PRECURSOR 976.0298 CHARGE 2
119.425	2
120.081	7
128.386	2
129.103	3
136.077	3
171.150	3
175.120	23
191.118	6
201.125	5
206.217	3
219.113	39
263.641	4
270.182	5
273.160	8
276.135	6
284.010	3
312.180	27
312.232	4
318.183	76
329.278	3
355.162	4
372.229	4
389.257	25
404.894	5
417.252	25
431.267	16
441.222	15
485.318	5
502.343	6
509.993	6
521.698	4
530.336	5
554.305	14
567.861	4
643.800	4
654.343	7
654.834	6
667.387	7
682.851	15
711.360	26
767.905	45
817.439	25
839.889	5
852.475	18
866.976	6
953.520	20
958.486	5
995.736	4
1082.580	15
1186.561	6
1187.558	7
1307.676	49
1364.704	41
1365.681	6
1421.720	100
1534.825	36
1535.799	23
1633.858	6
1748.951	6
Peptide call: FAVVLGGPQETGQLLEHR, very strong, 99%
Chemical formula: C87H139N25O26 | Error: +6.5 ppm | Explained intensity: 75% | Protein: Aldehyde dehydrogenase family 3 member B1 (ALDH3B1, P43353) | Neutral mass: 1950.045 Da
Matched peaks:
119.425	2 ?
120.081	7 F immonium
128.386	2 ?
129.103	3 ?
136.077	3 ?
171.150	3 ?
175.120	23 y1
191.118	6 a2
201.125	5 ?
206.217	3 ?
219.113	39 b2
263.641	4 ?
270.182	5 AVV internal
273.160	8 ?
276.135	6 ?
284.010	3 ?
312.180	27 y2
312.232	4 VVL internal
318.183	76 b3
329.278	3 ?
355.162	4 PQE internal
372.229	4 ?
389.257	25 a4
404.894	5 ?
417.252	25 b4
431.267	16 ?
441.222	15 y3
485.318	5 ?
502.343	6 a5
509.993	6 ?
521.698	4 ?
530.336	5 b5
554.305	14 y4
567.861	4 ?
643.800	4 ?
654.343	7 y11²⁺
654.834	6 ?
667.387	7 y5
682.851	15 y12²⁺
711.360	26 y13²⁺
767.905	45 y14²⁺
817.439	25 y15²⁺
839.889	5 ?
852.475	18 y7
866.976	6 y16²⁺
953.520	20 y8
958.486	5 ?
995.736	4 ?
1082.580	15 ?
1186.561	6 ?
1187.558	7 ?
1307.676	49 y11
1364.704	41 y12
1365.681	6 ?
1421.720	100 y13
1534.825	36 ?
1535.799	23 ?
1633.858	6 y15
1748.951	6 ?

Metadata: Sample from Homo sapiens. Fragmentation: HCD.